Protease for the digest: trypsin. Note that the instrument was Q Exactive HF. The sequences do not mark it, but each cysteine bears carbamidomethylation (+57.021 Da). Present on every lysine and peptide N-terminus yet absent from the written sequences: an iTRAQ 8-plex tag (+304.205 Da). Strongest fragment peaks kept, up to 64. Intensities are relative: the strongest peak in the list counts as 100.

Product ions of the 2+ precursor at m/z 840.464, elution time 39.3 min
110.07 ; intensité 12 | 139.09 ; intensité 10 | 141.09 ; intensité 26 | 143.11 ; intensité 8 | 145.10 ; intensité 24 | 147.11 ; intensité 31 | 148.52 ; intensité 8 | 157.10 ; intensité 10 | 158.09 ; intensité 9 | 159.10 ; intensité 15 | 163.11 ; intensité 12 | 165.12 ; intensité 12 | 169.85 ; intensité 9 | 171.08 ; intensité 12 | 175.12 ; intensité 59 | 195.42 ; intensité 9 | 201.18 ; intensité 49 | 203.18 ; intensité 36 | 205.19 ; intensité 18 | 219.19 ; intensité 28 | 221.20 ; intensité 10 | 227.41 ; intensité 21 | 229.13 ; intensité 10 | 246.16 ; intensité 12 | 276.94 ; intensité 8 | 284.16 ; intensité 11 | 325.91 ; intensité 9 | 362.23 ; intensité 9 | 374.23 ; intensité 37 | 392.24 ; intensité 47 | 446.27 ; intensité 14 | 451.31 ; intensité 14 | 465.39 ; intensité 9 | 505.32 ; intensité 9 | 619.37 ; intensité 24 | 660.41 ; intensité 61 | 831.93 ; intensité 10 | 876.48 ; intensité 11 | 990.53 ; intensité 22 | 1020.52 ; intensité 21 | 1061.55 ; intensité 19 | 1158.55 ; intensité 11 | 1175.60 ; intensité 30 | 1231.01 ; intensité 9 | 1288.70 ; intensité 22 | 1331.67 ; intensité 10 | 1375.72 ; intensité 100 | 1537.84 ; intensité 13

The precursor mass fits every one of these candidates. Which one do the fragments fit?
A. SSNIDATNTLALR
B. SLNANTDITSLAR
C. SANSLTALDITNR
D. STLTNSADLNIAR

SLNANTDITSLAR, option B.

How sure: very high, 99%
Ions assigned: 175.12 (y_1), 246.16 (y_2), 446.27 (y_4), 660.41 (y_6), 876.48 (y_8), 990.53 (y_9), 1061.55 (y_10), 1175.60 (y_11), 1288.70 (y_12), 392.24 (b_1), 505.32 (b_2), 619.37 (b_3), 1020.52 (b_7), 158.09 (y_1-NH3), 229.13 (y_2-NH3), 1158.55 (y_11-NH3)